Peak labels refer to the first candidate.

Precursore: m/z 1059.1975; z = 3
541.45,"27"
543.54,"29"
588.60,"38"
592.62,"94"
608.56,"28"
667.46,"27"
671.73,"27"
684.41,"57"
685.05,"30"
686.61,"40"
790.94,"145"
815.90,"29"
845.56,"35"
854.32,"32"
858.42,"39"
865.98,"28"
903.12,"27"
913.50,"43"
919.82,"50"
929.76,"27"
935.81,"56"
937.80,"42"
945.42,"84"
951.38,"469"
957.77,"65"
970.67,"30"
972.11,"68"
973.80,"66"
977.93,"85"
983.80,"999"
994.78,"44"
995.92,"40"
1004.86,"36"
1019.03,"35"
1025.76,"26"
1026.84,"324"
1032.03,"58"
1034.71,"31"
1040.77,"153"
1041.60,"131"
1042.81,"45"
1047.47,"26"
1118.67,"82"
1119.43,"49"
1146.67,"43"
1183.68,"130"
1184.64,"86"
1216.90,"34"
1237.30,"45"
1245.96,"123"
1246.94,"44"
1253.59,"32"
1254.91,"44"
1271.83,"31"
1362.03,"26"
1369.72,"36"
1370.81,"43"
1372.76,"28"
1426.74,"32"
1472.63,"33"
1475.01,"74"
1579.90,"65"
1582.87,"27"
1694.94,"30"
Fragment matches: y28³⁺ 983.80; y27³⁺ 951.38; p-H3PO4³⁺ 1026.84; y11 1183.68; y24²⁺ or b24²⁺ 1245.96; y11²⁺ 592.62; y11 isotope 1184.64; y27-H2O³⁺ or y18-H2O²⁺ 945.42; y28²⁺ 1475.01; y15 1579.90; y12 1254.91; b14-H3PO4 1370.81; y22²⁺ 1146.67
Leading candidate: VKPPPS(ph)PTTEGPSLQPDLAPEEAAGTQRPK
Match confidence: low
Close rivals: VKPPPSPTTEGPS(ph)LQPDLAPEEAAGTQRPK (very low)
Protein's organism: Homo sapiens; Neutral mass: 3174.571 Da

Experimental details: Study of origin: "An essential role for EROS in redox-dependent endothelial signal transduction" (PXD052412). The sample was taken from Homo sapiens. Experimental condition: strain: HUVEC; material: cells. The enzyme used for digestion was trypsin. Precursors were fragmented using CID; instrument: LTQ Orbitrap Elite. Fragment m/z values are accurate only to about 0.5.